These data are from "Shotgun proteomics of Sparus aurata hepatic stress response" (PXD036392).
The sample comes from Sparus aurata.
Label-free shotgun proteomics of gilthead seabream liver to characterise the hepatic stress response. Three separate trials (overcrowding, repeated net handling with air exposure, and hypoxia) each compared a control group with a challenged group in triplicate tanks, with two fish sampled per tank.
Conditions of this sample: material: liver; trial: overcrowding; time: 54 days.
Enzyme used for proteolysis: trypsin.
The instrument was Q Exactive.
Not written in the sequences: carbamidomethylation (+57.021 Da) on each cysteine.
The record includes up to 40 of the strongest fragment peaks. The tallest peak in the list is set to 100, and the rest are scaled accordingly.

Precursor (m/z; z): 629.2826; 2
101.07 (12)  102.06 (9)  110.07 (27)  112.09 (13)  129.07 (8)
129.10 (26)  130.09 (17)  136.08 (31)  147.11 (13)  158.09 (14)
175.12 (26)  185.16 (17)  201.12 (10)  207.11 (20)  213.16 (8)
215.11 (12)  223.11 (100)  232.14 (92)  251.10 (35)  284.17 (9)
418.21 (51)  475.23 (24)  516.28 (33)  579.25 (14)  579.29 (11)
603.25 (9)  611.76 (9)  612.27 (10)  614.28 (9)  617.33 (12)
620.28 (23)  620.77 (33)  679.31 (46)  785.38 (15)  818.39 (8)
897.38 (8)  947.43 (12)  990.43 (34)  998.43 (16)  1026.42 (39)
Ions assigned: y1 175.12, y2 232.14, y5 475.23, y7 679.31, b2 251.10, b5 579.25, b9 897.38, b10 1026.42, y1-17 158.09, y2-17 215.11, y8-17 818.39, y10-17 990.43, a2 223.11, a10 998.43, p-18^2+ 620.28, p-17^2+ 620.77, imm E 102.06, imm R-17 112.09, imm Y 136.08
Assignment: SYGDRGFGGEGR
Assignment confidence: confident
Chemical formula: C52H76N18O19
Calculated monoisotopic mass: 1256.5534 Da
Mass error: -2.2 ppm
Bonds covered: 6 of 11
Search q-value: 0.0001
Protein: Cold inducible RNA binding protein a (cirbpa, A0A671WTP3)
Protein positions: 120-131
Species: Sparus aurata